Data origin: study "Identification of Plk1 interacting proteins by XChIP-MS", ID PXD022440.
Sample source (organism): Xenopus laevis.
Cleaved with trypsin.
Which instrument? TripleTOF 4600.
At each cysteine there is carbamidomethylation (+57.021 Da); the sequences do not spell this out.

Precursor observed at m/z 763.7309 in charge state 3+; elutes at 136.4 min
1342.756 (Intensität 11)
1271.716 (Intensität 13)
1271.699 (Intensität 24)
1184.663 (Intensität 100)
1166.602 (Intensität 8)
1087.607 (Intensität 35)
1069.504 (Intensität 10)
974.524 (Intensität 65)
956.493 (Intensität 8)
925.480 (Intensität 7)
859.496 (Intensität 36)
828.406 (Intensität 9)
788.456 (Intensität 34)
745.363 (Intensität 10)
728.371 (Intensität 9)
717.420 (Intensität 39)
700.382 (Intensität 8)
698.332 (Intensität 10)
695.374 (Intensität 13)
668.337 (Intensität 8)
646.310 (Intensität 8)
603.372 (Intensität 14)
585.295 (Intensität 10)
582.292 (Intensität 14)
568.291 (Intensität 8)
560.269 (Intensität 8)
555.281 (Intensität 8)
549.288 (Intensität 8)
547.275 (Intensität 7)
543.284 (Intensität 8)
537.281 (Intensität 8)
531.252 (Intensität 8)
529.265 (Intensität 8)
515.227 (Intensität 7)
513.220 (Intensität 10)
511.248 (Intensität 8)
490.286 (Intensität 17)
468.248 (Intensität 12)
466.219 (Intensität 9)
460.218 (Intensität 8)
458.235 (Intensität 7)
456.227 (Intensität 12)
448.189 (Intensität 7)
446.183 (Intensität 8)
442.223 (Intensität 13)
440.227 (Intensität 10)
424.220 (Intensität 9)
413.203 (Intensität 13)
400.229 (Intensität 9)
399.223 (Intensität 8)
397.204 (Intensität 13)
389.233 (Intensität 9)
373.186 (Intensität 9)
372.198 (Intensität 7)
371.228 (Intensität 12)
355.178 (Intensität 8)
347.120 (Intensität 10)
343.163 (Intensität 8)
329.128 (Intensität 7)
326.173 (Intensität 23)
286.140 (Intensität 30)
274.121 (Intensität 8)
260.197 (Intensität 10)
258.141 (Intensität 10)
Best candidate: GEVLCSVTTASPLDAANLTELK
Confidence in the match: very strong, 99%
Mass error: +6.1 ppm | Intensity explained: 62% | Residues whose order the peaks leave open: G1-V3, C5-V7, L21-K22
Fragment annotation:
258.141 → a3+
260.197 → y2+
286.140 → b3+
326.173 → internal PLD
371.228 → y3-H2O+
389.233 → y3+
399.223 → b4+
413.203 → internal SPLD
448.189 → internal CSVT
468.248 → internal PLDAA
490.286 → y4+
582.292 → internal PLDAAN
603.372 → y5+
700.382 → y6-NH3+
717.420 → y6+
745.363 → b7+
788.456 → y7+
828.406 → b8-H2O+
859.496 → y8+
956.493 → y9-H2O+
974.524 → y9+
1087.607 → y10+
1184.663 → y11+
1271.699 → y12+
1342.756 → y13+